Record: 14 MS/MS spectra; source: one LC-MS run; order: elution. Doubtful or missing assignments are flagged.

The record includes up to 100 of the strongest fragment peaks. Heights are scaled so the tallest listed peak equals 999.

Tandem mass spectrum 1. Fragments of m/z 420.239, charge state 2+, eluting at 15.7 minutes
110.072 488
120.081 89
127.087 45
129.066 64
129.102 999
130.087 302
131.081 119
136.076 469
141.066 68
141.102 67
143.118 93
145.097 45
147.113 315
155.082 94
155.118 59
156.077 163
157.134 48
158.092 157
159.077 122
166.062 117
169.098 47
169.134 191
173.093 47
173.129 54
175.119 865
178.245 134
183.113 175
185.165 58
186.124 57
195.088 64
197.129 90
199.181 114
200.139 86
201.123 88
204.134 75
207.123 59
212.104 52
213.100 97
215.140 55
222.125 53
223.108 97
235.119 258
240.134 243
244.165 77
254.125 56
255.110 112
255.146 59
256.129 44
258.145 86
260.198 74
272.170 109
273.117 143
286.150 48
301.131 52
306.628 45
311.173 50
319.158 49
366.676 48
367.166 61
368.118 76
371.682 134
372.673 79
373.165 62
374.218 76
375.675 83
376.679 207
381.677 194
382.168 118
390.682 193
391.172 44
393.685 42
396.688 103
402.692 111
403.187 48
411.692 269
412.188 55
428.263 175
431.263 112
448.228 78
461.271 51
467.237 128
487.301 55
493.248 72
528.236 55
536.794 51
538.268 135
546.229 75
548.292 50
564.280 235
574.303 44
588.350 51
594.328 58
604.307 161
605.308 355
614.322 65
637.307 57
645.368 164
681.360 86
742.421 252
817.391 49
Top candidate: PPGTLAGAR 90%
Matched intensity: 14% | Peptide ends: one end was not made by the enzyme
Peaks accounted for: 158.09: y1-NH3; 175.12: y1; 286.15: y3-NH3; 374.22: y4; 487.30: y5; 588.35: y6; 594.33: b7; 645.37: y7; 742.42: y8

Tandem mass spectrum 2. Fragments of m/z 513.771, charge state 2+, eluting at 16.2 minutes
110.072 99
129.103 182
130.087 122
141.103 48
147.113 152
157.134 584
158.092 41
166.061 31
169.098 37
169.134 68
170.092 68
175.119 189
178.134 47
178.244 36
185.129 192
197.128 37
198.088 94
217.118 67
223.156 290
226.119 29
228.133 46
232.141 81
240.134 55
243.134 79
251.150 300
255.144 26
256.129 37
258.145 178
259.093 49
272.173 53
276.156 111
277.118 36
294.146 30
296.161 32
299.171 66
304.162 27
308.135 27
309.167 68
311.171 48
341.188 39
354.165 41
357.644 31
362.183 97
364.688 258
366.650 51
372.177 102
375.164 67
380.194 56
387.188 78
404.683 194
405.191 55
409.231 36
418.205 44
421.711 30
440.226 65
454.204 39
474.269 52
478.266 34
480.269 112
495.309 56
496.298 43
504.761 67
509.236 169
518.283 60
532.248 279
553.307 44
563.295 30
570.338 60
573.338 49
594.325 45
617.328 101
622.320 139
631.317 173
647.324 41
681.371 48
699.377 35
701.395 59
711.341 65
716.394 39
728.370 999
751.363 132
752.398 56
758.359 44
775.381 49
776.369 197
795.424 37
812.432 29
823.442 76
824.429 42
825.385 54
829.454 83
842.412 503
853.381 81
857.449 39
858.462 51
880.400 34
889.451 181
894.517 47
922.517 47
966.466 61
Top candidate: QS[-18.0106]QQVLEGR 40% or none of these 60%
Peaks accounted for: 158.09: y1-NH3; 170.09: a2; 175.12: y1; 198.09: b2; 232.14: y2; 308.14: b3-H2O; 454.20: b4; 474.27: y4; 504.76: p-H2O^2; 573.34: y5; 701.40: y6; 812.43: y7-NH3; 829.45: y7

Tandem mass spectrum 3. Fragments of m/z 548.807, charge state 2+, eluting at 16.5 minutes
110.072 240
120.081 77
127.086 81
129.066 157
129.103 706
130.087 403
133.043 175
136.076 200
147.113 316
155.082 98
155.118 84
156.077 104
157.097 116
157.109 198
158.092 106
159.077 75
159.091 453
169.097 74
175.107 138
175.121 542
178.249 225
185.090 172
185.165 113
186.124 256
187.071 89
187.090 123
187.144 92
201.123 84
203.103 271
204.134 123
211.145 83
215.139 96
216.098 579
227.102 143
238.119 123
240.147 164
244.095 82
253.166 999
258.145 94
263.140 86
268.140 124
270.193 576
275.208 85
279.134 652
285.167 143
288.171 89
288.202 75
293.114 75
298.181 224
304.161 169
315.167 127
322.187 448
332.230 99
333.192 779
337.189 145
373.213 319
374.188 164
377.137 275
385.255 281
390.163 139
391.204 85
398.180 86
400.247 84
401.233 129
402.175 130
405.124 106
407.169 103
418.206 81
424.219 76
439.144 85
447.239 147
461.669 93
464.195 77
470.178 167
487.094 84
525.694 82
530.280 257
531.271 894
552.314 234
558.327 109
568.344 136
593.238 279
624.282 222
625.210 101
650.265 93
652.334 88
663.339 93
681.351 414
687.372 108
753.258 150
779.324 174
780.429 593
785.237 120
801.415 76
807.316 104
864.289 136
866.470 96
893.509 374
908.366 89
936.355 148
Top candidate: TTIVEGYGKK selected as M+1 99%
Matched intensity: 20%
Peaks accounted for: 129.10: y1-H2O; 130.09: y1-NH3; 136.08: immonium Y; 147.11: y1; 175.11: a2; 185.09: b2-H2O; 203.10: b2; 275.21: y2; 332.23: y3; 552.31: y5; 681.35: y6; 780.43: y7; 893.51: y8

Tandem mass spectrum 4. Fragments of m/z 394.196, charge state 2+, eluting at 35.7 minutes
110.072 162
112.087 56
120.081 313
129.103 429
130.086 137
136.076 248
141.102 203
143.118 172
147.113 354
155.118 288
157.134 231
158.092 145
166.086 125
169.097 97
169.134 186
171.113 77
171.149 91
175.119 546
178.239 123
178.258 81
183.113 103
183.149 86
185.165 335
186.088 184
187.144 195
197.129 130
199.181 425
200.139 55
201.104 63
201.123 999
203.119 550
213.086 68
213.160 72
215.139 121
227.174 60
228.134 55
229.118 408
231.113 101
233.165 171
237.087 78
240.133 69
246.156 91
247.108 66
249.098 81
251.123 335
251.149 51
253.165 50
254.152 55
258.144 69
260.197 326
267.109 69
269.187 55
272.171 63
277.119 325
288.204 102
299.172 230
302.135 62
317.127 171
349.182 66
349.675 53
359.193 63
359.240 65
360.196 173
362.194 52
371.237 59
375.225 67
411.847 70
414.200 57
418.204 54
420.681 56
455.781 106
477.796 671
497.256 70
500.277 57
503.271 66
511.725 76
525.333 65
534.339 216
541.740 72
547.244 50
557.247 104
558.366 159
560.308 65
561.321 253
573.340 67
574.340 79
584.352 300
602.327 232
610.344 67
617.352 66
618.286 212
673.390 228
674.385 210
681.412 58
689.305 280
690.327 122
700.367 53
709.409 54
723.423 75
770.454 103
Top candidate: PGEEDIK 60% or none of these 40%
Peaks accounted for: 129.10: y1-H2O; 130.09: y1-NH3; 147.11: y1; 260.20: y2; 375.23: y3; 690.33: y6

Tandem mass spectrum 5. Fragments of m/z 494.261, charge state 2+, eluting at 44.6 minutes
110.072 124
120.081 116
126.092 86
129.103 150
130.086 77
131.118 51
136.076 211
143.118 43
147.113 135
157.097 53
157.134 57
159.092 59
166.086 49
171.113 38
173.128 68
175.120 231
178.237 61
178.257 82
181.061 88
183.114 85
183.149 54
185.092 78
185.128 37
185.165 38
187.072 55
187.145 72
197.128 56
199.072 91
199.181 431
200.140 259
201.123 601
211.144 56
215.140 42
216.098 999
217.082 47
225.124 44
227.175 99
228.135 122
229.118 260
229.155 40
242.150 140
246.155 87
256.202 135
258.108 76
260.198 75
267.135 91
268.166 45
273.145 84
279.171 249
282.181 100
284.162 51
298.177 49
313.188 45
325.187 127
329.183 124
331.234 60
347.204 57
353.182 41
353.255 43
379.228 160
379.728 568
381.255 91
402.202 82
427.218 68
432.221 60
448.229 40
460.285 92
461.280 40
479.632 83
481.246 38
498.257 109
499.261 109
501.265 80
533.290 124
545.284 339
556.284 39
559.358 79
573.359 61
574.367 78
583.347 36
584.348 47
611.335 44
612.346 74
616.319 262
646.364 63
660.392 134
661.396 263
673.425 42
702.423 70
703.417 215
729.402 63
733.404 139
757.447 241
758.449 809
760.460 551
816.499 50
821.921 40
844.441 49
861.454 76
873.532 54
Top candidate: EGAIAPWSR selected as M+1 75% or none of these 25%
Peaks accounted for: 159.09: immonium W; 175.12: y1; 187.07: b2; 258.11: b3; 273.15: y4^2; 353.18: b4-H2O; 448.23: y3; 545.28: y4; 616.32: y5; 729.40: y6

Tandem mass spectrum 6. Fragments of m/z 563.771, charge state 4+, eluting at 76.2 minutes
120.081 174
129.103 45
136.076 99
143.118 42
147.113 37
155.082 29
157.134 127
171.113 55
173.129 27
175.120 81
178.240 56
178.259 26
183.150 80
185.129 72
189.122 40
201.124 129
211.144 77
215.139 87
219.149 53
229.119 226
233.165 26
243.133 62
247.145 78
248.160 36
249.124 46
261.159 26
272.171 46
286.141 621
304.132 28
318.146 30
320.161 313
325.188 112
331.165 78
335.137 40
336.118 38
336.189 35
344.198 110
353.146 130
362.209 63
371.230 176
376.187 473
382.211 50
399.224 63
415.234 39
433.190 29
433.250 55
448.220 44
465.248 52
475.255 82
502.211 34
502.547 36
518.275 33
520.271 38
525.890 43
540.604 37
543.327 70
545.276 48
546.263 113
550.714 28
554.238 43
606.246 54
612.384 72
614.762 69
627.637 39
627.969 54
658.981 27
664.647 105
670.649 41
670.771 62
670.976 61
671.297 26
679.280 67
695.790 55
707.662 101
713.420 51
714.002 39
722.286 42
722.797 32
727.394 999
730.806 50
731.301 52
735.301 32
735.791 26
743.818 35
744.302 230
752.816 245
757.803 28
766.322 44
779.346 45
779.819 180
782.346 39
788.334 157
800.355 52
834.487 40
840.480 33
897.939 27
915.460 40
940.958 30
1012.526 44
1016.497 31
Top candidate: IEESSSPEIIITGEGEGTIPR with a calcium ion in place of two protons (+37.947 Da) (unlocalised) 25% or none of these 75%
Peaks accounted for: 175.12: y1; 215.14: a2; 243.13: b2; 272.17: y2; 543.33: y5; 915.46: y9; 940.96: y18^2; 1016.50: y10

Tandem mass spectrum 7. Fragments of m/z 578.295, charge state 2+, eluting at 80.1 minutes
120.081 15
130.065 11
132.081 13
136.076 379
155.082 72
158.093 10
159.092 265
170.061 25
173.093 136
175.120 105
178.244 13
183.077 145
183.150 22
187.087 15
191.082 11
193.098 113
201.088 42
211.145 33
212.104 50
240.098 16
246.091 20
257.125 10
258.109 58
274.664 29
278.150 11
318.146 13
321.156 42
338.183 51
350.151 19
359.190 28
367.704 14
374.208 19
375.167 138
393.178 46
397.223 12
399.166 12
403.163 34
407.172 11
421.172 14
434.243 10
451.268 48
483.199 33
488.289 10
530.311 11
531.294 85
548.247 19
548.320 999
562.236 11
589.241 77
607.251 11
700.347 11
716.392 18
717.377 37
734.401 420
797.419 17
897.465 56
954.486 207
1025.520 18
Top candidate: unknown

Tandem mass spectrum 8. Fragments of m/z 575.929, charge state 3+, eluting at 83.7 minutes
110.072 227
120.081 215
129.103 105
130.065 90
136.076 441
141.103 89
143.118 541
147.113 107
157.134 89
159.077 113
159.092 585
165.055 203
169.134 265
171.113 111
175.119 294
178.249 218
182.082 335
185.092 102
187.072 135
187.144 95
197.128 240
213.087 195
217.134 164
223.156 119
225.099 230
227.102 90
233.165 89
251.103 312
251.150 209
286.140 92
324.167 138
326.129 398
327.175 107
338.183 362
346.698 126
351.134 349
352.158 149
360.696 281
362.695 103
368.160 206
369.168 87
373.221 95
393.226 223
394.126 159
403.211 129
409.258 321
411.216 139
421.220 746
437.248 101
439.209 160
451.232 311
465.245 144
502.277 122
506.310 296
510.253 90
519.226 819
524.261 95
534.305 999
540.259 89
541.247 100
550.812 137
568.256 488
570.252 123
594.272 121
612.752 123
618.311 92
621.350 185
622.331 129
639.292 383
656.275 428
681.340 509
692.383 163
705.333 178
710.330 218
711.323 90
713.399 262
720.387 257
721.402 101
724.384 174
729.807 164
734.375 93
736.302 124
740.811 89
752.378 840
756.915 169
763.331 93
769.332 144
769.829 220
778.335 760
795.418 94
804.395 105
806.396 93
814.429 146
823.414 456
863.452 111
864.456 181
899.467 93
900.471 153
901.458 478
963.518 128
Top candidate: GLPFPNLMNSDQQAR plus a calcium ion in place of two protons (+37.947 Da), site not determined 40% or none of these 60%
Peaks accounted for: 120.08: immonium F; 143.12: a2; 171.11: b2; 175.12: y1; 502.28: y4; 519.23: y13^3; 570.25: p-NH3^3; 656.28: y11^2; 721.40: b7-H2O; 729.81: y12^2; 769.33: y13-H2O^2; 769.83: y13-NH3^2; 778.34: y13^2

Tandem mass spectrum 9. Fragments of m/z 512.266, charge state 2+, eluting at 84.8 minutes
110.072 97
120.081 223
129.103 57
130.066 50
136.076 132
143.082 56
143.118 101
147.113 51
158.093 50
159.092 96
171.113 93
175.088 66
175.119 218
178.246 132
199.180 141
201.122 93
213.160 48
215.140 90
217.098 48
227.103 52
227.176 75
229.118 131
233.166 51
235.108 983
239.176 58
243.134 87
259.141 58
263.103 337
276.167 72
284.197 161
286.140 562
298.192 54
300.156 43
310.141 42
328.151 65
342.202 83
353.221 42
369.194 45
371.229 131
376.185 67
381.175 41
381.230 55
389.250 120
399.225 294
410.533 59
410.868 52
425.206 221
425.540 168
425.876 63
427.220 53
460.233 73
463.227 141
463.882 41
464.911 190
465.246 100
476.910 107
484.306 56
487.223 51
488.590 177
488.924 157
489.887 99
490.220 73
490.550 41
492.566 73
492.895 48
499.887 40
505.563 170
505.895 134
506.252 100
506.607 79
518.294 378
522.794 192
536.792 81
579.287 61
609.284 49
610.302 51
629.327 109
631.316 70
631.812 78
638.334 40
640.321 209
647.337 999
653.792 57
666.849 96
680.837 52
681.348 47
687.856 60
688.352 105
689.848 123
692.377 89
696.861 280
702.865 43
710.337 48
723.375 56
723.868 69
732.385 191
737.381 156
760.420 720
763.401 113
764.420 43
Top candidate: DFIEELTR selected as M+1 99%
Matched intensity: 34% | Organism: Moorella thermoacetica
Peaks accounted for: 120.08: immonium F; 158.09: y1-NH3; 175.12: y1; 235.11: a2; 259.14: y2-NH3; 263.10: b2; 276.17: y2; 376.19: b3; 389.25: y3; 487.22: b4-H2O; 518.29: y4; 629.33: y5-H2O; 647.34: y5; 760.42: y6

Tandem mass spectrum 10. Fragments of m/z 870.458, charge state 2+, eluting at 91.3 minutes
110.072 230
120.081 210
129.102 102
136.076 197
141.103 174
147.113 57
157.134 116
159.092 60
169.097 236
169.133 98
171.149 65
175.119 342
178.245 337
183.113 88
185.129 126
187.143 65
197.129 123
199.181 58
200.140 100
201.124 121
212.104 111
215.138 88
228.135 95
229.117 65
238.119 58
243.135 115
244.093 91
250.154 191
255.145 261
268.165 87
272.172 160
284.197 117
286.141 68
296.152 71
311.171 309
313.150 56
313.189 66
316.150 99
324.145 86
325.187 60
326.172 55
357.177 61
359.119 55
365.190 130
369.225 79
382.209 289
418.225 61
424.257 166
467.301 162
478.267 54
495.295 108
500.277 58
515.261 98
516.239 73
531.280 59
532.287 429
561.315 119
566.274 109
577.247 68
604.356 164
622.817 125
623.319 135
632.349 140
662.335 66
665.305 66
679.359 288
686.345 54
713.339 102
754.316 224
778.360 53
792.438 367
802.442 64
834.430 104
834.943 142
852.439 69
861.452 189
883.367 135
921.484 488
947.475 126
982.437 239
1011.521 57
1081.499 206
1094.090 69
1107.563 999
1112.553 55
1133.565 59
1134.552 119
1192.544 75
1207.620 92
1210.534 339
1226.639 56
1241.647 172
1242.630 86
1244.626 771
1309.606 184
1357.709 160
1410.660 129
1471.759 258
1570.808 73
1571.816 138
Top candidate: APVNLHWELFPYPR selected as M+1 99%
Matched intensity: 64% | Organism: Moorella thermoacetica
Peaks accounted for: 110.07: immonium H; 120.08: immonium F; 136.08: immonium Y; 141.10: a2; 159.09: immonium W; 169.10: b2; 169.13: internal PV-CO; 175.12: y1; 197.13: internal PV; 200.14: internal NL-CO; 215.14: internal EL-CO; 228.14: internal NL; 243.14: internal EL; 250.15: b3-H2O; 255.15: y2-NH3; 268.17: b3; 272.17: y2; 296.15: internal HW-CO; 311.17: internal PVN; 324.15: internal HW; 382.21: b4; 424.26: internal PVNL; 467.30: a5; 478.27: b5-NH3; 495.30: b5; 515.26: y4-NH3; 532.29: y4; 561.32: internal PVNLH; 566.27: internal LHWE; 604.36: a6; 622.82: y9^2; 623.32: y9^2 13C; 632.35: b6; 662.34: y5-NH3; 679.36: y5; 792.44: y6; 834.43: y13^2; 861.45: p-NH3^2; 921.48: y7; 947.48: b8; 1107.56: y8; 1207.62: b10; 1244.63: y9; 1357.71: y10; 1471.76: y11; 1570.81: y12; 1571.82: y12 13C

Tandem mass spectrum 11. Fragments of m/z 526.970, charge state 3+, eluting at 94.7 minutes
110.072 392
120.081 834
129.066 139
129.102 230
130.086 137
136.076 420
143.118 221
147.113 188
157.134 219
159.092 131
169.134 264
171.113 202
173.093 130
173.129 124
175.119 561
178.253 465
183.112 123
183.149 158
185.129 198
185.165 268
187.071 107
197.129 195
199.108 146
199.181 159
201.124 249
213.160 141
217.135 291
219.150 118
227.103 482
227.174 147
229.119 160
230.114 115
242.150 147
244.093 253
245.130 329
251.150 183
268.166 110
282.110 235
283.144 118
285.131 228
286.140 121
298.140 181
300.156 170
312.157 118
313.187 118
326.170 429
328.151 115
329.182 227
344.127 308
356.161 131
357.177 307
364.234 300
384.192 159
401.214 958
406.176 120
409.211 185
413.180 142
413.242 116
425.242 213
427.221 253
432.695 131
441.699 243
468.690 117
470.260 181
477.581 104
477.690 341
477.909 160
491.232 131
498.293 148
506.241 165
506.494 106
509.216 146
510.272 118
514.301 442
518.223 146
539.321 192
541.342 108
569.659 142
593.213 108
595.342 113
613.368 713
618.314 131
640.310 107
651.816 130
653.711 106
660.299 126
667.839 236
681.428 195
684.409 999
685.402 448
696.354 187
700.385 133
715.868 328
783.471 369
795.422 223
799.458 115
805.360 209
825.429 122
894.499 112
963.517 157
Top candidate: AGDIIPEVVAVIPER selected as M+1 70% or AGDIIPEVVAVLPER selected as M+1 25%
Peaks accounted for for the leading candidate: 129.07: b2; 175.12: y1; 244.09: b3; 286.14: internal GDI; 326.17: internal PEV; 329.18: a4; 357.18: b4; 384.19: y3-NH3; 401.21: y3; 425.24: internal PEVV; 470.26: b5; 514.30: y4; 595.34: internal PEVVAV; 613.37: y5; 684.41: y6; 696.35: b7; 783.47: y7; 795.42: b8; 894.50: b9

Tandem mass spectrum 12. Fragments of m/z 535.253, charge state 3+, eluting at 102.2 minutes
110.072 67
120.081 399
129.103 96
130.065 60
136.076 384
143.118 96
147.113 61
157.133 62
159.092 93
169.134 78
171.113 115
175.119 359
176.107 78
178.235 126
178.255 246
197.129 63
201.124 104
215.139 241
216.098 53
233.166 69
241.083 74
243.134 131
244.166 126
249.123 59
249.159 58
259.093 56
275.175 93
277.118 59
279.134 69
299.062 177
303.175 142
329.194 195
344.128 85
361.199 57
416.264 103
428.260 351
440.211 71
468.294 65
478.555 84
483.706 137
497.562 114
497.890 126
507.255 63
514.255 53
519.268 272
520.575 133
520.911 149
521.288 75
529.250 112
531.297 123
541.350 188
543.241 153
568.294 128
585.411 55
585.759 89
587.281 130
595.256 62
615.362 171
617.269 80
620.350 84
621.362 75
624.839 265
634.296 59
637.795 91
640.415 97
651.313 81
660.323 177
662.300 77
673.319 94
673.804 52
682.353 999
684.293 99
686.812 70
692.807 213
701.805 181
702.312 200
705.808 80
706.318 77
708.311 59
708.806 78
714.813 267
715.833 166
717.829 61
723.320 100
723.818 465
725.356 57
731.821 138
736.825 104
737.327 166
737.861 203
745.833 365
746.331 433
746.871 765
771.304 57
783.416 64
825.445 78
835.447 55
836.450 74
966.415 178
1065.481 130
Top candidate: IGDTVFTVVDSAWR with a calcium ion in place of two protons (+37.947 Da) (unlocalised) 40% or none of these 60%
Peaks accounted for: 120.08: immonium F; 143.12: a2; 159.09: immonium W; 171.11: b2; 175.12: y1; 361.20: y2; 440.21: y11^3; 519.27: y4; 529.25: p-H2O^3; 708.31: y12-H2O^2; 708.81: y12-NH3^2; 736.83: y13-H2O^2; 737.33: y13-NH3^2; 745.83: y13^2; 746.33: y13^2 13C; 771.30: y6

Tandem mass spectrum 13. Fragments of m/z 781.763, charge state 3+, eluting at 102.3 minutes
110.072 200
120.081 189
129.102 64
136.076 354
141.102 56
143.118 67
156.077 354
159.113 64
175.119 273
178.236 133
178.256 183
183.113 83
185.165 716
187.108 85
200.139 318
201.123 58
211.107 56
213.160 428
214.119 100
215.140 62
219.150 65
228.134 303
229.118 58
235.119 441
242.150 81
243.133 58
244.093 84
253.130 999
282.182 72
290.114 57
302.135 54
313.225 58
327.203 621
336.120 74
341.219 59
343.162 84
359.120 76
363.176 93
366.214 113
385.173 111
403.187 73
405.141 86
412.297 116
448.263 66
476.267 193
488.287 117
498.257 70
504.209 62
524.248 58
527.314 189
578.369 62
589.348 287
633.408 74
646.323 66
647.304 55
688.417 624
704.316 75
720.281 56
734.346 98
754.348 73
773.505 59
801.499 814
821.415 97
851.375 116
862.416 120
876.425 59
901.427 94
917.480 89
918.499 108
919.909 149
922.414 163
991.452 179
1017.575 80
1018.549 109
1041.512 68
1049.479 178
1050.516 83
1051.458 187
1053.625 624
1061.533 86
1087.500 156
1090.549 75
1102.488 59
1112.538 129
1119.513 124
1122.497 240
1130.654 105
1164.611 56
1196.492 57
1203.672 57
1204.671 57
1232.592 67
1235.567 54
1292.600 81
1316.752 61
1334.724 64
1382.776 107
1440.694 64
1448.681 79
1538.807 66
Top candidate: LVNLDGYSVDTIPAGHLLVIPH 90%
Matched intensity: 39% | Organism: Moorella thermoacetica | Peptide ends: one end was not made by the enzyme
Peaks accounted for: 110.07: immonium H; 136.08: immonium Y; 156.08: y1; 185.17: a2; 213.16: b2; 235.12: y2-H2O; 253.13: y2; 282.18: internal IPA; 302.14: internal SVD; 327.20: b3; 336.12: internal DGY; 343.16: internal NLD; 363.18: internal PAGH; 366.21: y3; 527.31: y10^2; 578.37: y5; 589.35: internal PAGHLL; 1053.63: y10; 1382.78: y13

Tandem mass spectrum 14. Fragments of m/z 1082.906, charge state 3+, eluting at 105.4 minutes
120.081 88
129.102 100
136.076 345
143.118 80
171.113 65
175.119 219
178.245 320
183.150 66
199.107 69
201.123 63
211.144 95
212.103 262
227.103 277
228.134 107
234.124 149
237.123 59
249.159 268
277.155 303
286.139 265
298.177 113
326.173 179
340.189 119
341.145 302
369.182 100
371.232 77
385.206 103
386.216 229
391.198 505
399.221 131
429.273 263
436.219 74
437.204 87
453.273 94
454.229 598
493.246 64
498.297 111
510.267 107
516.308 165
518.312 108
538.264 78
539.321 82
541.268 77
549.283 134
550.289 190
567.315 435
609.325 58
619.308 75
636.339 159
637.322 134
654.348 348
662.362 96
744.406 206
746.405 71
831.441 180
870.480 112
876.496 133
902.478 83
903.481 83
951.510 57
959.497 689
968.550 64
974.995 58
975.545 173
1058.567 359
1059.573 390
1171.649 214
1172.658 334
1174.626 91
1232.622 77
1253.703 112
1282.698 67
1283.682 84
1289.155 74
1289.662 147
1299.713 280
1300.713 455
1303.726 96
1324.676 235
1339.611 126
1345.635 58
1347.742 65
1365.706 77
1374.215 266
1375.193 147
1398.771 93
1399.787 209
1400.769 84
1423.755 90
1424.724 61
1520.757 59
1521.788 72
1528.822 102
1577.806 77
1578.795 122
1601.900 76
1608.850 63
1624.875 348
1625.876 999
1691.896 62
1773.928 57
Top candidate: GLDLVVANDVTRPGAGFGSDTNIVTLLYPGGR selected as M+2 90%
Matched intensity: 25% | Organism: Moorella thermoacetica
Peaks accounted for: 120.08: immonium F; 136.08: immonium Y; 143.12: a2; 171.11: b2; 175.12: y1; 212.10: internal PGG; 286.14: b3; 369.18: y4-NH3; 371.23: a4; 386.22: y4; 399.22: b4; 498.30: b5; 549.28: y5; 550.29: y5 13C; 662.36: y6; 744.41: y14-H2O^2; 876.50: y8; 1174.63: y23^2; 1253.70: b12; 1283.68: b26-NH3^2; 1289.16: y25^2; 1289.66: y25^2 13C; 1303.73: y12; 1324.68: y26^2; 1365.71: y27-NH3^2; 1374.22: y27^2; 1400.77: y13-H2O; 1423.76: y28^2; 1528.82: y30-H2O^2; 1691.90: y16-H2O

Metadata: Origin (species): Moorella thermoacetica ATCC 39073. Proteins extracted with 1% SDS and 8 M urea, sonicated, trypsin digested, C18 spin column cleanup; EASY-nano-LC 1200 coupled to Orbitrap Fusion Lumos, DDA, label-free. The sample: strain: ATCC 39073. The proteins had been digested by trypsin. How were the spectra acquired? On Orbitrap Fusion Lumos, using HCD.